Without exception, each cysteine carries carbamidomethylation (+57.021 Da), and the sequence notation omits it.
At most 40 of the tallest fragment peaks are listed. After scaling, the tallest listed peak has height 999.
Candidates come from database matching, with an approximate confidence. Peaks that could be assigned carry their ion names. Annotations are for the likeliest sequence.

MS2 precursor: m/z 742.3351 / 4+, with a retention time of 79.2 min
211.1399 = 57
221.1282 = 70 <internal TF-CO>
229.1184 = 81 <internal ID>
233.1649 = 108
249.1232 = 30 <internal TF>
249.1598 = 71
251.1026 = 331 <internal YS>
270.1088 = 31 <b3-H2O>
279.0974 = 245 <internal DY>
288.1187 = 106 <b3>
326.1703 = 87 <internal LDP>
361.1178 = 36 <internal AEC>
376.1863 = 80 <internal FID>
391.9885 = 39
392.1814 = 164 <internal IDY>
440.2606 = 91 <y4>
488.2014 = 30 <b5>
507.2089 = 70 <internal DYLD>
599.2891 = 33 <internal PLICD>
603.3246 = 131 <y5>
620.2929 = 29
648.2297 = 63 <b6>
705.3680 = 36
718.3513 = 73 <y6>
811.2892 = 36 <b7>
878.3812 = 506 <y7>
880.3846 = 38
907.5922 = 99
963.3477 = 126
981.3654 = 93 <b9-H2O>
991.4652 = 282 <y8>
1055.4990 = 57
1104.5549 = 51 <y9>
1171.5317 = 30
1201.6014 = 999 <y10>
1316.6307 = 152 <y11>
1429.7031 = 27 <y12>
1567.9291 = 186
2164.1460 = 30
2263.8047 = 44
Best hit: TGEAECYSTFIDYLDPLICDYHGVK, near certain
Chemical formula: C132H192N30O44S2; Calculated mass: 2965.3150 Da; Mass error: -1.3 ppm; Matched intensity: 80%; Cleavages seen: 13 of 24

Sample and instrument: Sample organism: Schistosoma mansoni. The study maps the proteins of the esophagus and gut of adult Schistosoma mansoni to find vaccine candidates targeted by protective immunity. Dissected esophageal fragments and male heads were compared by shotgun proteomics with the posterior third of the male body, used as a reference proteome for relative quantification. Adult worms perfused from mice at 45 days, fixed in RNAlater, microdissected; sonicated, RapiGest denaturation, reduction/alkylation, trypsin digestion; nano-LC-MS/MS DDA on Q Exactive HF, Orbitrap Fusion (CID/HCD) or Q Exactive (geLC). Sample conditions: material: esophageal fragment; time: adult, 45 days after mouse infection. The sample was digested using trypsin.